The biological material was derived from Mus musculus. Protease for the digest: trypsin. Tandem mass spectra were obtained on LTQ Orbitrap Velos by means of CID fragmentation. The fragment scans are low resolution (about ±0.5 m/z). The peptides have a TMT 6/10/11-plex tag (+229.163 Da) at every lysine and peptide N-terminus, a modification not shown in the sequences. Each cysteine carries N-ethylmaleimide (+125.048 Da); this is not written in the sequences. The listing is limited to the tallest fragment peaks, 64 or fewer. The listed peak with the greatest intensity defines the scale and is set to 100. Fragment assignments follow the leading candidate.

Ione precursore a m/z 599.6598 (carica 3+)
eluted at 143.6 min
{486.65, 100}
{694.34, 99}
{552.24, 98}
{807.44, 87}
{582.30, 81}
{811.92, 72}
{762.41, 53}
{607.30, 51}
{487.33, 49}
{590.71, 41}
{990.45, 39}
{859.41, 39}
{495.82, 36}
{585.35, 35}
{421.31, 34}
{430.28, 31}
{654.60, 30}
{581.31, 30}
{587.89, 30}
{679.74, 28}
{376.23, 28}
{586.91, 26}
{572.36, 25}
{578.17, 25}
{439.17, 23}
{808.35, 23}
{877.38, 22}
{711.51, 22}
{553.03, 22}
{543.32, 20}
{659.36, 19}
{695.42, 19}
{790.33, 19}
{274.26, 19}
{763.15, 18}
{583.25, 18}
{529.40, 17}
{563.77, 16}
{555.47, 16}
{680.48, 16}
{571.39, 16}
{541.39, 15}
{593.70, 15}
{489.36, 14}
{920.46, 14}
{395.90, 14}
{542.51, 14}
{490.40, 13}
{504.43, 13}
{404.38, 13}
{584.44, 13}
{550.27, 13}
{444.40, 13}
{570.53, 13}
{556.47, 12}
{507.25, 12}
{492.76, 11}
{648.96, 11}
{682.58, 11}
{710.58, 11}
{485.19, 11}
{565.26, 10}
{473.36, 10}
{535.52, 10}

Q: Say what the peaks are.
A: 274.26 -> y2 | 421.31 -> y3 | 607.30 -> y4 | 694.34 -> y5 | 807.44 -> y6 | 404.38 -> y6 2+ | 920.46 -> y7 | 504.43 -> y8 2+ | 430.28 -> b2 | 659.36 -> b4 | 790.33 -> b5 | 877.38 -> b6 | 439.17 -> b6 2+ | 990.45 -> b7 | 495.82 -> b7 2+ | 552.24 -> b8 2+ | 762.41 -> b11 2+ | 811.92 -> b12 2+ | 543.32 -> b8-H2O 2+ | 586.91 -> b9-H2O 2+ | 593.70 -> precursor-H2O 3+ | 695.42 -> y5 isotope | 808.35 -> y6 isotope

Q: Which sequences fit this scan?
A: TVDNMSIISWFVR [99%]

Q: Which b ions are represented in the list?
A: b2, b4, b5, b6, b7, b8, b11 and b12.